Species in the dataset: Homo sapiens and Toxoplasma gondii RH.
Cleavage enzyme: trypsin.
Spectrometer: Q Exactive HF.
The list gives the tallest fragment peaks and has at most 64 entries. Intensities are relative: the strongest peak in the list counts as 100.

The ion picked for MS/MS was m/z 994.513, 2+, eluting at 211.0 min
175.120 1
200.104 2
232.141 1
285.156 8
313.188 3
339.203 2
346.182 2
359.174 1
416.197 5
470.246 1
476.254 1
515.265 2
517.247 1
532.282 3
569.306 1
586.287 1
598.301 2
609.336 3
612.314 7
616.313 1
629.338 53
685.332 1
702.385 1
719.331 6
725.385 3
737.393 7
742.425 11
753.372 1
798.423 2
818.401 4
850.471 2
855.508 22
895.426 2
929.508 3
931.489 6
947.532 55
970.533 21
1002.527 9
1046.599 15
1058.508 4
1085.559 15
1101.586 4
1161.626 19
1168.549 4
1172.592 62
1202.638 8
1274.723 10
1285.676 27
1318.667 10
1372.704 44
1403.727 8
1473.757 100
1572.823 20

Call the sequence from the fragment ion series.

The precursor m/z of 994.513 at charge 2+ translates to a neutral mass of 1987.011 Da.

The y series is read from the C-terminus and starts from water plus a proton (19.018):
y1 175.120: +156.102 = R
y2 232.141: +57.021 = G
y3 346.182: +114.041 = N
y5 532.282: +186.100 = a gap that may be S + V (this step gives no order)
y6 629.338: +97.056 = P
y7 742.425: +113.087 = L/I
y8 855.508: +113.083 = L/I
y9 970.533: +115.025 = D
y10 1085.559: +115.026 = D
y11 1172.592: +87.033 = S
y12 1285.676: +113.084 = L/I
y13 1372.704: +87.028 = S
y14 1473.757: +101.053 = T
y15 1572.823: +99.066 = V
How far from the last y ion to MH+? 415.20 = a stretch of undetermined residues

For the b series, read from the N-terminus and start from a proton (1.007):
b ion 285.156: +284.149 = a gap that may be Q + R (this step gives no order)
b ion 416.197: +131.041 = M
b ion 515.265: +99.068 = V
b ion 616.313: +101.048 = T

Putting the steps together: {284.149}MVTSLSDDLLP{186.100}NGR. This is not a full sequence. Each L may be isoleucine.

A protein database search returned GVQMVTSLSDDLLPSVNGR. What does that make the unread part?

GVQ accounts for the 284.149 gap (calc. 284.148).
SV accounts for the 186.100 gap (calc. 186.100).
The whole peptide comes to 1987.004 Da, against 1987.011 measured.

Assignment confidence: confident
Peak annotations:
m/z 1473.757: y14
m/z 1172.592: y11
m/z 629.338: y6
m/z 1372.704: y13
m/z 1285.676: y12
m/z 855.508: y8
m/z 970.533: y9
m/z 1572.823: y15
m/z 1085.559: y10
m/z 742.425: y7
m/z 285.156: b3
m/z 612.314: y6-NH3
m/z 416.197: b4
m/z 532.282: y5
m/z 515.265: b5
m/z 346.182: y3
m/z 598.301: b6-H2O
m/z 798.423: b8-H2O
m/z 685.332: b7-H2O
m/z 359.174: int. VQM
m/z 616.313: b6
m/z 232.141: y2
m/z 175.120: y1